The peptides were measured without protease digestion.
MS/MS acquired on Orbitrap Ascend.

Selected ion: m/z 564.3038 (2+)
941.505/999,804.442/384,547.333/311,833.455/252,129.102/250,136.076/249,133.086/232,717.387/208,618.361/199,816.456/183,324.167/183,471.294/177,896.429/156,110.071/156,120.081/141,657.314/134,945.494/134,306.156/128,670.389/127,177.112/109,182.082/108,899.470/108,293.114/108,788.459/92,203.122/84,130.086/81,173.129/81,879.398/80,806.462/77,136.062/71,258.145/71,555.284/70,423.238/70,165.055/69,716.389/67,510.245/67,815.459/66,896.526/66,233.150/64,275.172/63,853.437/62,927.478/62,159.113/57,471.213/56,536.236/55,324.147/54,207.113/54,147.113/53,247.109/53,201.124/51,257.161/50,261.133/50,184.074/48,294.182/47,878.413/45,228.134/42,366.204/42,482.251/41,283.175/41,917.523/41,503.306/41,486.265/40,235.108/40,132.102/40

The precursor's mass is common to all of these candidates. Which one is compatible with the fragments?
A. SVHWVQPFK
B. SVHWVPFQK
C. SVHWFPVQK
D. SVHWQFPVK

C

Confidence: 99%
Annotation:
- Imm-H, 110.071
- Imm-F, 120.081
- y1-H2O, 129.102
- y1-NH3, 130.086
- y1, 147.113
- a2, 159.113
- internal-VQ, 228.134
- y2-H2O, 257.161
- y2-NH3, 258.145
- y2, 275.172
- b3-H2O, 306.156
- internal-HW, 324.147
- b3, 324.167
- internal-HWF, 471.213
- y4, 471.294
- b8-H2O²⁺, 482.251
- b4, 510.245
- y5, 618.361
- b5, 657.314
- y6, 804.442
- b7, 853.437
- y7, 941.505